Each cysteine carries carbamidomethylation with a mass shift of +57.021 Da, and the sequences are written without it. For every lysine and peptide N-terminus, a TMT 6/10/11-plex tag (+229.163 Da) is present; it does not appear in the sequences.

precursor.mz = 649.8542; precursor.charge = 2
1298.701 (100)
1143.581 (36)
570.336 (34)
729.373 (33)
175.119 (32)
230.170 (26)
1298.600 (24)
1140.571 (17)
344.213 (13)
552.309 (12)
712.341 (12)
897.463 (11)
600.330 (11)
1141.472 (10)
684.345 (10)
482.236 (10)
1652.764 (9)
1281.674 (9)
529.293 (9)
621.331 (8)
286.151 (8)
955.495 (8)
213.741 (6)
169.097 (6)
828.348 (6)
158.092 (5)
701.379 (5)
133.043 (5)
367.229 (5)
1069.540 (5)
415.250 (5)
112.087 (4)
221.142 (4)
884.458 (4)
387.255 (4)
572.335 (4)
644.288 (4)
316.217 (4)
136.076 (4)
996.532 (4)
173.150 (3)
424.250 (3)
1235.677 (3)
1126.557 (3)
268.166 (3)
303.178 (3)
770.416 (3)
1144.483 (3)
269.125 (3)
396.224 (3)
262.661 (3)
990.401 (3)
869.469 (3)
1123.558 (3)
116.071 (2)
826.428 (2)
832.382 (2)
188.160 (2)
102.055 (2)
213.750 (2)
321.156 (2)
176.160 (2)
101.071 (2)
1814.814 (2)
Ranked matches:
#1 NANAEPAVQR | 99%
Calculated mass: 1297.6942 Da; Mass error: -0.2 ppm; Species: Homo sapiens; Neutral mass: 1297.694 Da
Peak identities: immonium Q (101.07), immonium E (102.06), immonium R-NH3 (112.09), y1-NH3 (158.09), y1 (175.12), intact tag (230.17), internal PAV (268.17), y2-NH3 (286.15), y2 (303.18), a1 (316.22), b1 (344.21), a2 (387.26), internal PAVQ (396.22), b2 (415.25), b3 (529.29), y5 (570.34), a4 (572.34), b4 (600.33), a5 (701.38), b5-NH3 (712.34), b5 (729.37), y7 (770.42), b6 (826.43), a7 (869.47), y8 (884.46), b7 (897.46), y9 (955.50), b8 (996.53), precursor (1298.70)

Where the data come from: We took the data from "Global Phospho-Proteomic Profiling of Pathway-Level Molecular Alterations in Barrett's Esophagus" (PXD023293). The origin of the sample is Homo sapiens. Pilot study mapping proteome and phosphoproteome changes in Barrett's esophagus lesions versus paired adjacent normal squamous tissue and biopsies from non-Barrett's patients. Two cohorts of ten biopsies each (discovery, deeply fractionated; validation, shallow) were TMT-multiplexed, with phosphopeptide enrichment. Recorded for this sample: material: esophageal biopsy; multiplexed: Barrett's esophagus, paired adjacent normal and non-Barrett's control biopsies. enzyme=trypsin. These spectra were measured on Q Exactive HF-X. The peak lists were processed by MaxQuant, which moves fragments of known charge to their 1+ m/z.